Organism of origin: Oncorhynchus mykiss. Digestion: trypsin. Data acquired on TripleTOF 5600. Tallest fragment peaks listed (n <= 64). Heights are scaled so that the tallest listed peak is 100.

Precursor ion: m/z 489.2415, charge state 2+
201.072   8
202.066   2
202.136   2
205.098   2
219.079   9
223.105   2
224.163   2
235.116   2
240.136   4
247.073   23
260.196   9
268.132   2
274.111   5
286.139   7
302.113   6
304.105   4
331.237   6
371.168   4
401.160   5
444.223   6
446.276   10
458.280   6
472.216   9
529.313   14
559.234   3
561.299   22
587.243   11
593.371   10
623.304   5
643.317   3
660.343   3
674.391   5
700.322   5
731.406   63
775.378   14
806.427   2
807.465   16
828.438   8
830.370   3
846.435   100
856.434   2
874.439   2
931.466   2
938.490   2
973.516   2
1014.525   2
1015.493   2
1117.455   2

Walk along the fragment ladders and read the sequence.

The precursor at m/z 489.2415, charge 2+, has a neutral mass of 976.468 Da.

y series from the C-terminal end, starting value H2O + H+ (19.018):
y2 260.196: +241.178 = a gap that fits K + L/I (order open)
y3 446.276: +186.080 = W
y4 561.299: +115.023 = D
y5 674.391: +113.092 = L/I
y6 731.406: +57.015 = G
y7 846.435: +115.029 = D
Going from the last y ion to the whole peptide (MH+): 131.04 = M

Reading, N- to C-terminus: MDGLDW[gap 241.178] (unresolved stretches are given as masses). Each L may be isoleucine.

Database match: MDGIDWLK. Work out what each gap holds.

LK accounts for the 241.178 gap (calc. 241.179).
Calculated mass 976.469 Da; observed 976.468 Da.

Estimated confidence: 99%
Peak annotations: 260.196 y2, 446.276 y3, 561.299 y4, 674.391 y5, 731.406 y6, 846.435 y7, 247.073 b2, 828.438 y7-H2O, 219.079 a2, 286.139 internal DGI, 302.113 internal DW, 472.216 internal GIDW